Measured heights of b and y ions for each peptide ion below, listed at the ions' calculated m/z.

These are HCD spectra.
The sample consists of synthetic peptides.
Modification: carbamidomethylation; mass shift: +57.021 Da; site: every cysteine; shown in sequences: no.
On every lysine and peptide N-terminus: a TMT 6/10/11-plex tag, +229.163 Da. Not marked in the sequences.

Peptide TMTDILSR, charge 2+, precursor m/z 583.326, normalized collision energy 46
175.119	45	y_1+
262.151	9	y_2+
302.177	1	y_5++
331.218	16	b_1+
375.235	6	y_3+
462.258	11	b_2+
488.319	40	y_4+
563.306	7	b_3+
603.346	3	y_5+
678.333	100	b_4+
704.394	3	y_6+
791.417	8	b_5+
835.434	3	y_7+
904.501	1	b_6+

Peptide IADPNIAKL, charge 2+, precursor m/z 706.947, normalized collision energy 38
343.254	27	b_1+
414.291	14	b_2+
489.360	12	y_2+
529.318	100	b_3+
560.397	17	y_3+
626.371	1	b_4+
641.400	9	b_8++
673.481	5	y_4+
740.414	7	b_5+
787.524	3	y_5+
853.498	5	b_6+
884.577	61	y_6+
924.535	5	b_7+
999.604	5	y_7+
1070.641	8	y_8+

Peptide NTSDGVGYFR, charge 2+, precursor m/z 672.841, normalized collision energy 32
175.119	47	y_1+
322.187	2	y_2+
344.213	14	b_1+
445.261	8	b_2+
485.251	3	y_3+
532.293	4	b_3+
542.272	6	y_4+
647.320	75	b_4+
698.362	100	y_6+
704.341	16	b_5+
803.410	17	b_6+
813.389	5	y_7+
860.431	34	b_7+
900.421	11	y_8+
1001.469	17	y_9+
1023.494	24	b_8+
1170.563	14	b_9+

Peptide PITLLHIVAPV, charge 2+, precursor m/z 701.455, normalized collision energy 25
215.139	15	y_2+
286.176	7	y_3+
452.795	30	b_6++
509.337	32	b_7++
558.871	46	b_8++
594.389	100	b_9++
642.916	2	b_10++
767.523	4	b_5+
904.582	3	b_6+
1017.666	2	b_7+
1116.734	4	b_8+
1187.771	6	b_9+

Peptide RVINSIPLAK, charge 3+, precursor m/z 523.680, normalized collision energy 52
193.639	37	b_1++
243.174	12	b_2++
299.716	8	b_3++
356.737	37	b_4++
376.276	78	y_1+
400.253	15	b_5++
447.313	100	y_2+
485.340	8	b_2+
560.397	53	y_3+
598.424	13	b_3+
657.450	31	y_4+
712.467	29	b_4+
799.499	16	b_5+

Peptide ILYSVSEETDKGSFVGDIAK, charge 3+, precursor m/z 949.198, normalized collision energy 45
343.254	100	b_1+
376.276	39	y_1+
447.313	24	y_2+
456.338	60	b_2+
560.397	26	y_3+
619.402	28	b_3+
675.424	4	y_4+
706.434	24	b_4+
732.445	12	y_5+
740.450	2	y_10++
805.502	7	b_5+
831.514	5	y_6+
848.488	1	y_12++
892.534	5	b_6+
978.582	2	y_7+
1021.577	4	b_7+
1065.614	2	y_8+
1122.636	4	y_9+
1150.619	4	b_8+
1366.694	4	b_10+

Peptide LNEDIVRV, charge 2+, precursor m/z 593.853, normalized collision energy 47
118.086	2	y_1+
274.187	15	y_2+
343.254	22	b_1+
373.256	5	y_3+
457.297	15	b_2+
486.340	23	y_4+
586.340	16	b_3+
601.367	7	y_5+
701.367	100	b_4+
730.409	2	y_6+
814.451	12	b_5+
844.452	3	y_7+

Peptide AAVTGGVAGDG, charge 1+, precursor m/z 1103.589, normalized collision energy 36
191.066	1	y_2+
301.207	46	b_1+
319.125	2	y_4+
372.244	100	b_2+
471.313	64	b_3+
572.361	26	b_4+
629.382	20	b_5+
686.403	57	b_6+
785.472	23	b_7+
856.509	10	b_8+
913.530	2	b_9+
1028.557	7	b_10+

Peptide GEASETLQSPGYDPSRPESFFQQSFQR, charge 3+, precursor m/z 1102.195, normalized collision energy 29
175.119	5	y_1+
416.234	5	b_2+
487.271	3	b_3+
703.346	5	b_5+
804.394	8	b_6+
870.926	100	y_14++
917.478	5	b_7+
952.963	3	b_16++
1045.536	11	b_8+
1087.009	3	y_18++
1087.532	5	y_8+
1132.568	11	b_9+
1174.564	5	y_9+
1400.659	8	y_11+
1564.733	24	b_13+
1565.733	16	b_26++
1740.845	3	y_14+

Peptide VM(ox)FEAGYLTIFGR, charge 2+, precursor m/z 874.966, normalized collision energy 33
175.119	34	y_1+
232.140	8	y_2+
329.239	100	b_1+
379.209	7	y_3+
476.274	19	b_2+
492.293	9	y_4+
593.341	6	y_5+
706.425	13	y_6+
752.385	15	b_4+
823.422	15	b_5+
869.488	7	y_7+
880.444	20	b_6+
926.509	21	y_8+
997.547	52	y_9+
1043.507	15	b_7+
1126.589	21	y_10+
1156.591	11	b_8+
1257.639	19	b_9+
1273.658	31	y_11+
1420.693	17	y_12+

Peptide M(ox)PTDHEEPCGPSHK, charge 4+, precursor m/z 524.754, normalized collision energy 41
257.171	48	y_2++
300.687	7	y_3++
349.213	18	y_4++
376.276	100	y_1+
377.206	14	b_1+
377.724	23	y_5++
414.200	14	b_5++
457.739	23	y_6++
469.561	8	y_10+++
478.721	17	b_6++
506.266	46	y_7++
513.335	62	y_2+
543.242	34	b_7++
570.787	3	y_8++
575.306	4	b_3+
591.769	5	b_8++
600.367	38	y_3+
635.308	7	y_9++
690.333	27	b_4+
697.419	25	y_4+
703.838	5	y_10++
754.441	30	y_5+
761.351	4	y_11++
827.392	5	b_5+
914.472	7	y_6+
956.435	3	b_6+
1011.524	10	y_7+
1085.477	4	b_7+